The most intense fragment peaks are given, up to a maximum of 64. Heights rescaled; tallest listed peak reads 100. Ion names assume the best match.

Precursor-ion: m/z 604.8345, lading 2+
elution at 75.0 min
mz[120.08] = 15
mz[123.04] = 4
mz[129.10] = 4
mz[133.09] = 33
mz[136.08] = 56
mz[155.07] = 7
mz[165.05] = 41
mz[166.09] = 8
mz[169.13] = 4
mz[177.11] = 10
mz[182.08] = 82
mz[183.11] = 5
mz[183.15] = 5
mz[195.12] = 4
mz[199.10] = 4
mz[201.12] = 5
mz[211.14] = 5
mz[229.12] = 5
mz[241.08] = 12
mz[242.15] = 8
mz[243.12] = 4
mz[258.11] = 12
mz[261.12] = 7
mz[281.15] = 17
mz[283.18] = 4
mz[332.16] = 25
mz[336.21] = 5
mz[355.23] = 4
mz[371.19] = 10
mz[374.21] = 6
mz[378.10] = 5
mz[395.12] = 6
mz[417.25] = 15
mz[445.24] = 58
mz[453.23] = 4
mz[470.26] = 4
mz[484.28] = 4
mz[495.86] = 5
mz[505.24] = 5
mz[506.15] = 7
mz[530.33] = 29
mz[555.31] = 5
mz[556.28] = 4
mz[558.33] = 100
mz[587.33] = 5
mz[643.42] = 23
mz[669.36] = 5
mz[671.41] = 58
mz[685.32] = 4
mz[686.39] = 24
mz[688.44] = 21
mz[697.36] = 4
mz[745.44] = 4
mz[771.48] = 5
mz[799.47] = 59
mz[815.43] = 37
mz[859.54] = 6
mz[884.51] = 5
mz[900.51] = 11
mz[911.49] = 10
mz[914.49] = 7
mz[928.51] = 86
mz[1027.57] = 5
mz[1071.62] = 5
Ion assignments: [(182.08, "y1 +Y"), (281.15, "y2 +V"), (211.14, "b2 +LP"), (374.21, "b3 +Y"), (445.24, "b4 +A"), (558.33, "b5 +L"), (671.41, "b6 +L"), (799.47, "b7 +Q"), (928.51, "b8 +E"), (1027.57, "b9 +V"), (911.49, "b8-NH3"), (183.15, "a2"), (417.25, "a4"), (530.33, "a5"), (643.42, "a6"), (771.48, "a7"), (900.51, "a8"), (201.12, "int. EV-CO"), (229.12, "int. EV"), (242.15, "int. LQ"), (258.11, "int. QE"), (261.12, "int. PY"), (332.16, "int. PYA"), (355.23, "int. LLQ"), (371.19, "int. LQE"), (470.26, "int. LQEV"), (484.28, "int. LLQE"), (686.39, "int. PYALLQ"), (136.08, "Y immonium")]
Top candidate: LPYALLQEVY (99%)
Mods: none; Theoretical neutral mass: 1207.6489 Da; Precursor error: +4.6 ppm; Share of listed intensity explained: 70%; Cleavages seen: 8 of 9; Precursor neutral mass: 1207.654 Da

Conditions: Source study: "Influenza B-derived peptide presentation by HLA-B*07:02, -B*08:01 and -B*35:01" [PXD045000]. Taxon: Homo sapiens. The study identifies influenza B virus peptides presented by HLA-B*07:02, -B*08:01 and -B*35:01, using C1R B-lymphoblastoid cells transfected with each allele, infected with influenza B or left uninfected, and profiling HLA class I immunopeptidomes. This deposit holds the uninfected C1R.B*07:02 and C1R.B*35:01 samples, each split into 9 peptide fraction pools. Protease treatment was omitted before the peptides were measured. MS instrument: Q Exactive.